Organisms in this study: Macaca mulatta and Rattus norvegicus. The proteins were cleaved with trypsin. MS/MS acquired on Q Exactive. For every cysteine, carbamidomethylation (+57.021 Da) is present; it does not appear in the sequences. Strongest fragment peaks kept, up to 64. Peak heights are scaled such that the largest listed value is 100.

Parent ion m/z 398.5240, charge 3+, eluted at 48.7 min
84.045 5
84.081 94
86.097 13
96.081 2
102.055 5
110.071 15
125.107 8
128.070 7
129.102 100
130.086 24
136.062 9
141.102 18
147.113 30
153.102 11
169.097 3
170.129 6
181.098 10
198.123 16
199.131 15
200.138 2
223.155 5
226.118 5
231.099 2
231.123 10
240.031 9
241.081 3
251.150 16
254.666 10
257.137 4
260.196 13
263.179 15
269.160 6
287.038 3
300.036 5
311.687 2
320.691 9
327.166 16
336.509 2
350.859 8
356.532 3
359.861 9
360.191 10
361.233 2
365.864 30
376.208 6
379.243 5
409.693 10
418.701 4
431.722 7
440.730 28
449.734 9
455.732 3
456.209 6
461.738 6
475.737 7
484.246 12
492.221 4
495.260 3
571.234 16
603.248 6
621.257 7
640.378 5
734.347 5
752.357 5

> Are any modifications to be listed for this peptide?
Yes, as follows: phosphorylation on S1.

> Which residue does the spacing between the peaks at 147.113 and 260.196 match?
The spacing comes out at 113.083. That corresponds to leucine or isoleucine (L/I), residue mass 113.084.

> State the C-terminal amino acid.
Lysine, symbol K.

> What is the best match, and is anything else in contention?
S[+79.9663]KEEDKHLK 99%

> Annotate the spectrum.
y1-18 = 129.102, immonium K-17 = 84.081, precursor-98^3 = 365.864, y1 = 147.113, y7-18^2 = 440.730, y1-17 = 130.086, b5-98 = 571.234, b3-98 = 327.166, b2-98 = 198.123, y4^2 = 263.179, y3^2 = 199.131, immonium H = 110.071, y2 = 260.196, immonium L/I = 86.097, y4-17^2 = 254.666, y7^2 = 449.734, y5^2 = 320.691, y6-18^2 = 376.208, b4-98 = 456.209, immonium E = 102.055, y3-18 = 379.243, y5 = 640.378, immonium E-18 = 84.045, b7-98^2 = 418.701, y5-18^2 = 311.687

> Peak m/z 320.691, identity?
The peak at m/z 320.691 is assigned to y5^2, which represents the last 5 residues (DKHLK), charge 2+.